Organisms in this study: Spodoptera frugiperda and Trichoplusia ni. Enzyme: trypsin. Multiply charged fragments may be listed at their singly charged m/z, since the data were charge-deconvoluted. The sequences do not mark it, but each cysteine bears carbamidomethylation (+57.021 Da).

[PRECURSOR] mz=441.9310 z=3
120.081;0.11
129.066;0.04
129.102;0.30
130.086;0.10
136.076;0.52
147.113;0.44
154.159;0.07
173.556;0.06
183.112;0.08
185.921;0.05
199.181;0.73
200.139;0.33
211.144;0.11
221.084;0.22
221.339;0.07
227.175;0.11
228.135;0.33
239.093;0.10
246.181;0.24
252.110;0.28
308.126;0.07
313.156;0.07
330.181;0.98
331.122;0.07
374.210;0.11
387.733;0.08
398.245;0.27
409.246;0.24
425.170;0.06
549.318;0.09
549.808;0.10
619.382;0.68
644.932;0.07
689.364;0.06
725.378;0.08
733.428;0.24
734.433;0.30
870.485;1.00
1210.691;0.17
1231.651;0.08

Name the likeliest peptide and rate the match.
LLNIHNPLYVK
Posterior probability: 0.99

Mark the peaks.
129.102 [y1-18], 130.086 [y1-17], 136.076 [immonium Y], 147.113 [y1], 199.181 [a2], 200.139 [int. LN-28], 211.144 [int. PL], 227.175 [b2], 228.135 [int. LN], 246.181 [y2], 252.110 [int. HN], 374.210 [int. PLY], 409.246 [y3], 549.318 [y9(2+)], 619.382 [y5], 733.428 [y6], 870.485 [y7], 1210.691 [y10]

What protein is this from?
Uncharacterized protein LOC113505133 isoform X6 (LOC113505133, A0A7E5WT69, Trichoplusia ni), residues 1261 to 1271.

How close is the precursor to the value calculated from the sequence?
Error in ppm: +0.1 (calculated m/z 441.9310).